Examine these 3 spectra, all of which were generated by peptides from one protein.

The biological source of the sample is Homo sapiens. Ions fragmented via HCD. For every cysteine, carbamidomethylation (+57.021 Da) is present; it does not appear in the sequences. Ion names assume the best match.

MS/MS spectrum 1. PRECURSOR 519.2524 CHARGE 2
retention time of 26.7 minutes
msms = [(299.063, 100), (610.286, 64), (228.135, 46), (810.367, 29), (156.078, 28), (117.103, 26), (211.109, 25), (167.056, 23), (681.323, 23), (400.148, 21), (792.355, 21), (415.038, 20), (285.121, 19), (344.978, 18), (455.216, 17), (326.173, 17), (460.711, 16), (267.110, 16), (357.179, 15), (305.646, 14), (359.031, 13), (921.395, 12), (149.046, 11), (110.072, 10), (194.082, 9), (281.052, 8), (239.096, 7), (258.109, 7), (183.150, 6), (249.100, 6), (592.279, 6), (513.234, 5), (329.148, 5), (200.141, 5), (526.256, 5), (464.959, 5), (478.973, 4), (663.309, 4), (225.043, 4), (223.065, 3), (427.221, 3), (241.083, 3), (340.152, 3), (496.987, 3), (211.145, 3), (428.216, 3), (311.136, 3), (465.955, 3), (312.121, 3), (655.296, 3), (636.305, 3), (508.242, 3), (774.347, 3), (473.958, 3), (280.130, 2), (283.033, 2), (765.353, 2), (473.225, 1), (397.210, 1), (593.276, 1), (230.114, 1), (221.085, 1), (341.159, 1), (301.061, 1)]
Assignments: {"y(1)": 156.078, "y(2)": 285.121, "y(3)": 400.148, "y(4)": 513.234, "y(5)": 610.286, "y(5)^2": 305.646, "y(6)": 681.323, "y(7)": 810.367, "b(2)": 228.135, "b(3)": 357.179, "b(4)": 428.216, "y(2)-18": 267.110, "y(5)-18": 592.279, "y(6)-18": 663.309, "y(7)-18": 792.355, "y(8)-17": 921.395, "y(8)-18^2": 460.711, "b(2)-17": 211.109, "b(3)-17": 340.152, "b(5)-17": 508.242, "a(2)": 200.141, "int(PI-28)": 183.150, "int(PI)": 211.145, "int(QE-28)": 230.114, "int(QE)": 258.109, "int(QEA-18)": 311.136, "int(PID)": 326.173, "int(QEA)": 329.148, "int(APID)": 397.210, "int(PIDE)": 455.216, "immonium H": 110.072}
Shortlist: {"VQEAPIDEH": "99%"}

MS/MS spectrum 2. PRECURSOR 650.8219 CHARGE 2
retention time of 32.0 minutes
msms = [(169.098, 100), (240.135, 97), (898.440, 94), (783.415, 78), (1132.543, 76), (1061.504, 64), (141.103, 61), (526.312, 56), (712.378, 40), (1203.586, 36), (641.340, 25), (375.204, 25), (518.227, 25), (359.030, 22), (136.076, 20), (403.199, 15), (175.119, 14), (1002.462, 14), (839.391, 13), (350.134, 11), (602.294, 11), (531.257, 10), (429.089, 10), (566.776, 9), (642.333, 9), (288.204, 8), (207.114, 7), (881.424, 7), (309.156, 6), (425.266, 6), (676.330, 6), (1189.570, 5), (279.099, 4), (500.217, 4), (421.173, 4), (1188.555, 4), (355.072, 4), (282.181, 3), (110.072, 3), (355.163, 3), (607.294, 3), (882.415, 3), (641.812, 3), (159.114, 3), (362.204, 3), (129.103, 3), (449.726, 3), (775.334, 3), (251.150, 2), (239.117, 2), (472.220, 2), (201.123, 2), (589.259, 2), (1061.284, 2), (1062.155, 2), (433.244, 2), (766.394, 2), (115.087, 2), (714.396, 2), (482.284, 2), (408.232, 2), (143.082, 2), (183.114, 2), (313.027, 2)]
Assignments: {"y(1)": 175.119, "y(2)": 288.204, "y(3)": 425.266, "y(4)": 526.312, "y(5)": 641.340, "y(6)": 712.378, "y(7)": 783.415, "y(8)": 898.440, "y(8)^2": 449.726, "y(9)": 1061.504, "y(9)^2": 531.257, "y(10)": 1132.543, "y(10)^2": 566.776, "y(11)": 1203.586, "y(11)^2": 602.294, "b(2)": 169.098, "b(3)": 240.135, "b(4)": 403.199, "b(5)": 518.227, "b(6)": 589.259, "b(8)": 775.334, "y(3)-17": 408.232, "y(7)-17": 766.394, "y(8)-17": 881.424, "b(5)-18": 500.217, "a(2)": 141.103, "a(4)": 375.204, "precursor-18^2": 641.812, "int(AA-28)": 115.087, "int(AA)": 143.082, "int(TH)": 239.117, "int(HL)": 251.150, "int(YD)": 279.099, "int(AYD)": 350.134, "int(AAYD)": 421.173, "immonium H": 110.072, "immonium Y": 136.076}
Shortlist: {"PAAYDAADTHLR": "99%"}

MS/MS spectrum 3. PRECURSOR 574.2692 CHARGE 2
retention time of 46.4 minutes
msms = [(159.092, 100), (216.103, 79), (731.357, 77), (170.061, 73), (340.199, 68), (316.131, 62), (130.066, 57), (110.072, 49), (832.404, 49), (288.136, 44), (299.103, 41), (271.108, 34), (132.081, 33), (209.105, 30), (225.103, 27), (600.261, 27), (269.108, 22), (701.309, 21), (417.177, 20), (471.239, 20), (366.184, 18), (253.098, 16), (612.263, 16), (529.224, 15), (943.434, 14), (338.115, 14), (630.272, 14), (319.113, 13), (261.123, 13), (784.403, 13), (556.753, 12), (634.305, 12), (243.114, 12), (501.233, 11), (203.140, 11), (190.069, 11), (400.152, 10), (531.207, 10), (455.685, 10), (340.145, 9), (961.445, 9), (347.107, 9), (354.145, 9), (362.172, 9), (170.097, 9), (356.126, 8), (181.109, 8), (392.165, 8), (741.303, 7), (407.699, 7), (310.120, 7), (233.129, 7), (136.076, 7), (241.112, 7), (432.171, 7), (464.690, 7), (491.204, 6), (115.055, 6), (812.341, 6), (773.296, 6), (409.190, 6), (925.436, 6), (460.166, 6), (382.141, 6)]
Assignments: {"y(2)": 203.140, "y(3)": 340.199, "y(4)": 471.239, "y(5)": 634.305, "y(6)": 731.357, "y(6)^2": 366.184, "y(7)": 832.404, "y(8)": 961.445, "b(2)": 316.131, "b(3)": 417.177, "y(7)-18^2": 407.699, "y(8)-18": 943.434, "a(2)": 288.136, "int(HA-28)": 181.109, "int(HA)": 209.105, "int(PY-28)": 233.129, "int(MH-28)": 241.112, "int(PY)": 261.123, "int(MH)": 269.108, "int(MHA)": 340.145, "int(TPY)": 362.172, "int(PYM)": 392.165, "int(YMH)": 432.171, "int(PYMH)": 529.224, "int(PYMHA)": 600.261, "immonium H": 110.072, "immonium Y": 136.076, "immonium W": 159.092}
Shortlist: {"WETPYMHAL": "99%"}

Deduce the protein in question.
Guanidinoacetate N-methyltransferase (GAMT, Q14353).

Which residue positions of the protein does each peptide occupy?
PAAYDAADTHLR (24-35), WETPYMHAL (45-53), VQEAPIDEH (78-86).

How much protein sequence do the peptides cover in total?
The peptides cover 30 of the 236 residues, i.e. 13%.